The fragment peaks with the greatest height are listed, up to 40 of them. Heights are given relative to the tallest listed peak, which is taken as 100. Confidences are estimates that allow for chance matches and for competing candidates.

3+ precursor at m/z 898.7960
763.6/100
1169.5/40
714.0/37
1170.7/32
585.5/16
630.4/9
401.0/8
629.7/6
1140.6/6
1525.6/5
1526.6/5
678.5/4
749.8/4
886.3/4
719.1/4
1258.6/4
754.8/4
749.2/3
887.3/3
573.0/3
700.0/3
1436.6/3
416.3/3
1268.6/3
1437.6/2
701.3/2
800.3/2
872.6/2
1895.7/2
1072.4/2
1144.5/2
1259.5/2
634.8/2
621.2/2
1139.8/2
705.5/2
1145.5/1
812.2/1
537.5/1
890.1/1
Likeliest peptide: [TMT6plex]-RGNAGDC[Carbamidomethyl]LANPAVPWGQGIDIQR (prob. 99%)
Modified residues: a TMT 6/10/11-plex tag on the N-terminus and carbamidomethylation on C7; Molecular formula: C112[13C]4H185N36[15N]O35S; Calculated monoisotopic mass: 2693.3659 Da; Mass error: +0.1 ppm; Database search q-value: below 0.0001; Precursor neutral mass: 2693.366 Da
Peak identities:
b6++	401.0
y3	416.3
y10++	585.5
b10++	629.7
b11++	678.5
y6	701.3
b12++	714.0
y13++	719.1
b13++	763.6
b6	800.3
y8	886.3
y9	1072.4
b9	1144.5
b9 isotope	1145.5
y10	1169.5
b10	1258.6
b10 isotope	1259.5
y11	1268.6
y13	1436.6
y13 isotope	1437.6
b13	1525.6
b13 isotope	1526.6

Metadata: The origin of the sample is Mus musculus. Protease used: trypsin. The spectra were recorded with CID fragmentation. MS2 resolution: low (0.5 m/z tolerance).